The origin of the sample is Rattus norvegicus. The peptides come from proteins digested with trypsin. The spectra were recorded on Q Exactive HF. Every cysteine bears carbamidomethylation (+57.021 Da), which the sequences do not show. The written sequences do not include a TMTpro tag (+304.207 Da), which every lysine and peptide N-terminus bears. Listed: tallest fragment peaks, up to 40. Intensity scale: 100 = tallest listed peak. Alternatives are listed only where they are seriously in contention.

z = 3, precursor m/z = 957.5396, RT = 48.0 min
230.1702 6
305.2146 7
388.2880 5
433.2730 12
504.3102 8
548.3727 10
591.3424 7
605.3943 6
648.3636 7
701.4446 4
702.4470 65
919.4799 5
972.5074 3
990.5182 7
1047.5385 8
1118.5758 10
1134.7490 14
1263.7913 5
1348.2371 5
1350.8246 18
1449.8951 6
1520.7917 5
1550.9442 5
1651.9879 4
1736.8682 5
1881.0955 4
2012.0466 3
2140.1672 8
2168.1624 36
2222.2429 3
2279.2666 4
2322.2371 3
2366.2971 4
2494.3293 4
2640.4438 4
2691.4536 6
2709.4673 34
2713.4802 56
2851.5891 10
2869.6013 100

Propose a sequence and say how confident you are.
QASGPSSAGATTTVSEKPGPK - very strong

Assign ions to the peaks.
548.3727  y2
605.3943  y3
702.4470  y4
1134.7490  y5
1263.7913  y6
1350.8246  y7
1449.8951  y8
1550.9442  y9
1651.9879  y10
1881.0955  y13
433.2730  b1
504.3102  b2
591.3424  b3
648.3636  b4
919.4799  b7
990.5182  b8
1047.5385  b9
1118.5758  b10
1520.7917  b14
1736.8682  b16
972.5074  b8-H2O
305.2146  tag ion

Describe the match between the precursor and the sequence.
The theoretical m/z is 957.5395, which gives an error of +0.1 ppm.